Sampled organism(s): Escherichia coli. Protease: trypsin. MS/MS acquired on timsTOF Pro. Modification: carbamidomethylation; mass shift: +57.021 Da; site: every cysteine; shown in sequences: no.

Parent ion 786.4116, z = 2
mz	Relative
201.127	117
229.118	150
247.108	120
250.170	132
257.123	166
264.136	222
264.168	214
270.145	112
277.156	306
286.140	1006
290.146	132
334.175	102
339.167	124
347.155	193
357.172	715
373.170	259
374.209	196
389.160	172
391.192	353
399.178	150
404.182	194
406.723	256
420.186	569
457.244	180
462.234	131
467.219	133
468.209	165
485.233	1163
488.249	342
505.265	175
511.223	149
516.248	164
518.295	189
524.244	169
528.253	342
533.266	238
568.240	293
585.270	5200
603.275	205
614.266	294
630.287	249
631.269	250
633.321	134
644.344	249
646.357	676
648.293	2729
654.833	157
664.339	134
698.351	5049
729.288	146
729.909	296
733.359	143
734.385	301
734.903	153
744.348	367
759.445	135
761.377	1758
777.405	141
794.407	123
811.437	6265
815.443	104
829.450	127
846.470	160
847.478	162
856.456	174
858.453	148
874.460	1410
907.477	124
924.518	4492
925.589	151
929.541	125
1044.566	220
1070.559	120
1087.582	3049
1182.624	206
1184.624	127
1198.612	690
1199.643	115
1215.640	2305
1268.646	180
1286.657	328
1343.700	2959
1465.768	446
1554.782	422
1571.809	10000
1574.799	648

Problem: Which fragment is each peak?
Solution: y3 +SER = 391.192, y4 +H = 528.253, y5 +G = 585.270, y6 +I = 698.351, y7 +I = 811.437, y8 +I = 924.518, y9 +Y = 1087.582, y10 +Q = 1215.640, y12 +GA = 1343.700, b2 +DI = 229.118, b3 +G = 286.140, b4 +A = 357.172, b5 +Q = 485.233, b6 +Y = 648.293, b7 +I = 761.377, b8 +I = 874.460, b10 +IG = 1044.566, b12 +HS = 1268.646, y4-17 = 511.223, y5-17 = 568.240, y7-17 = 794.407, y9-17 = 1070.559, y10-17 = 1198.612, b4-18 = 339.167, b5-18 = 467.219, b5-17 = 468.209, b6-18 = 630.287, b6-17 = 631.269, b7-17 = 744.348, b8-18 = 856.456, a8 = 846.470, p-18^2 = 777.405, p = 1571.809, GAQ internal = 257.123, GAQY internal = 420.186, QYII internal = 518.295, a8 iso1 = 847.478

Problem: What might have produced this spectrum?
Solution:
1) DIGAQYIIIGHSER: 99%

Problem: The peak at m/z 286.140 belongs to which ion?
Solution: The signal at m/z 286.140 corresponds to b3, namely the first 3 residues (DIG), charge 1+.

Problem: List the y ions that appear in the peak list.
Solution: y3, y4, y5, y6, y7, y8, y9, y10 and y12.

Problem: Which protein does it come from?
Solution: Triosephosphate isomerase (tpiA, P0A860), residues 85 to 98.

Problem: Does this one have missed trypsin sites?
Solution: Zero.